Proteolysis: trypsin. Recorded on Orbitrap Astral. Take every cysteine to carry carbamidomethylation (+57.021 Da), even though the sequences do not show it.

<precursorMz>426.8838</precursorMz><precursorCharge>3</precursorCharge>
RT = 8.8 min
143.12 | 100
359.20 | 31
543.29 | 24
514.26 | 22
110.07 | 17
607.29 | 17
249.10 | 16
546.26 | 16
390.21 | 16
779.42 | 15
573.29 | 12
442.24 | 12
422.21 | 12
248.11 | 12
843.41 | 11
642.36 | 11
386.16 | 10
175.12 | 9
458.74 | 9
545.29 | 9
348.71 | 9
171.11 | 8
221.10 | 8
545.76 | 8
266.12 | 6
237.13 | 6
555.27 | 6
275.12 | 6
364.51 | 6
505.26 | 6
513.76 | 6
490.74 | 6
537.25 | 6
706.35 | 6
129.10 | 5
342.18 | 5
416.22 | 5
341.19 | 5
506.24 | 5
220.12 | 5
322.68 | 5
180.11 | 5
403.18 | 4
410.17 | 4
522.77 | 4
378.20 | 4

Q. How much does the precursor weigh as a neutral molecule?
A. 1277.630 Da, found by subtracting 1.00728 from the m/z and multiplying the difference by 3.

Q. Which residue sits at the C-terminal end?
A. Arginine (R).

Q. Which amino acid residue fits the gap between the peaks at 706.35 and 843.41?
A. The gap amounts to 137.06; the matching residue is histidine (H) at residue mass 137.06.

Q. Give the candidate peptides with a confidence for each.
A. GIQHHVTM[Oxidation]PSR
Estimated confidence: confident

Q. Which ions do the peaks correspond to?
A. 175.12 y1; 359.20 y3; 180.11 y3^2; 506.24 y4; 607.29 y5; 706.35 y6; 843.41 y7; 422.21 y7^2; 490.74 y8^2; 171.11 b2; 573.29 b5; 341.19 y3-H2O; 342.18 y3-NH3; 442.24 y4-CH4SO; 543.29 y5-CH4SO; 642.36 y6-CH4SO; 779.42 y7-CH4SO; 390.21 y7-CH4SO^2; 458.74 y8-CH4SO^2; 545.76 y9-H2O^2; 378.20 b7-H2O^2; 143.12 a2; 545.29 a5; 237.13 internal-HV; 266.12 internal-QH; 275.12 internal-HH; 403.18 internal-QHH; 110.07 imm(H)

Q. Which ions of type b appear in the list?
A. b2 and b5.

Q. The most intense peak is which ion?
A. Ion a2 is the peak at m/z 143.12: the first 2 residues (GI), charge 1+, minus CO.

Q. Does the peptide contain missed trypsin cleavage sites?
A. The peptide contains none.

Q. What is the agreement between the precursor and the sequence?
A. That is an error of -0.2 ppm, since the calculated m/z is 426.8839.